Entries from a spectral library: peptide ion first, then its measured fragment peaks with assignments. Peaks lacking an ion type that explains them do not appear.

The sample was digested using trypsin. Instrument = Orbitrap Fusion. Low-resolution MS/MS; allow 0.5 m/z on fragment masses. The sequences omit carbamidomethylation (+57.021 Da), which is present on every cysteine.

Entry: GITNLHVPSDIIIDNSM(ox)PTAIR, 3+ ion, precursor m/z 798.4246
MZ 175.10 ab 29.7 annotation y1
MZ 359.19 ab 22.3 annotation y3
MZ 517.76 ab 33.4 annotation b10++
MZ 557.36 ab 100.0 annotation y5
MZ 558.42 ab 44.0 annotation y5 13C
MZ 574.29 ab 36.4 annotation b11++
MZ 636.30 ab 19.4 annotation b6
MZ 704.35 ab 25.6 annotation y6
MZ 707.48 ab 22.3 annotation a7
MZ 735.38 ab 85.7 annotation b7
MZ 736.37 ab 29.8 annotation b7 13C
MZ 791.38 ab 31.0 annotation y7
MZ 793.38 ab 20.2 annotation b15-NH3++ or b15-H2O++
MZ 905.41 ab 28.2 annotation y8
MZ 1003.41 ab 36.2 annotation y9-NH3
MZ 1020.43 ab 76.9 annotation y9
MZ 1021.46 ab 50.9 annotation y9 13C
MZ 1034.49 ab 61.1 annotation b10
MZ 1035.45 ab 35.9 annotation b10 13C
MZ 1116.56 ab 18.8 annotation y10-NH3
MZ 1133.50 ab 54.3 annotation y10
MZ 1134.50 ab 28.7 annotation y10 13C
MZ 1147.56 ab 92.0 annotation b11
MZ 1148.58 ab 52.9 annotation b11 13C
MZ 1260.61 ab 49.8 annotation b12
MZ 1261.60 ab 31.4 annotation b12 13C
How sure: 99%